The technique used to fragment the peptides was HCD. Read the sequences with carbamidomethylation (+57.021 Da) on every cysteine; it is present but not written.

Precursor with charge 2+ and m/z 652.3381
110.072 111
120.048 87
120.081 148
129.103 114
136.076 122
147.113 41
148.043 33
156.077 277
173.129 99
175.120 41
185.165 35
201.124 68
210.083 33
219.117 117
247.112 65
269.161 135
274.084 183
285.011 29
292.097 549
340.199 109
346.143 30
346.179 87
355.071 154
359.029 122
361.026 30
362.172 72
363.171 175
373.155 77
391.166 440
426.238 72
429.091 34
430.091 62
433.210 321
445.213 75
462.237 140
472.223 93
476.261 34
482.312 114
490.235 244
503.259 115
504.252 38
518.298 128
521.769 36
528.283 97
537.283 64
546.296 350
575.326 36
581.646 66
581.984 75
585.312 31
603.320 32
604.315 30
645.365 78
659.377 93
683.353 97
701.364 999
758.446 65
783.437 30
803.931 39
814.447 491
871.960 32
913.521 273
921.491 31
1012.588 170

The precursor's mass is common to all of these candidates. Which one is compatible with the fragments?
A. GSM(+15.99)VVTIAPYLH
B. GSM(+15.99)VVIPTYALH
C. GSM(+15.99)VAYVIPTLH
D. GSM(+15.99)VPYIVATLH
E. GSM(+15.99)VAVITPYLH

B
Matching b and y ions: 8 for A, 13 for B, 6 for C, 6 for D and 6 for E.

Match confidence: 0.99
What each peak is: 110.072 H immonium | 136.076 Y immonium | 156.077 y1 | 219.117 internal-M(+15.99)V-CO | 247.112 internal-M(+15.99)V | 269.161 y2 | 274.084 b3-H2O | 292.097 b3 | 340.199 y3 | 346.179 internal-M(+15.99)VV | 362.172 internal-PTY | 363.171 a4 | 373.155 b4-H2O | 391.166 b4 | 426.238 b5-CH4SO | 433.210 internal-SM(+15.99)VV | 462.237 a5 | 472.223 b5-H2O | 490.235 b5 | 503.259 y4 | 546.296 internal-PTYAL | 575.326 a6 | 585.312 b6-H2O | 603.320 b6 | 604.315 y5 | 683.353 y6-H2O | 701.364 y6 | 814.447 y7 | 913.521 y8 | 1012.588 y9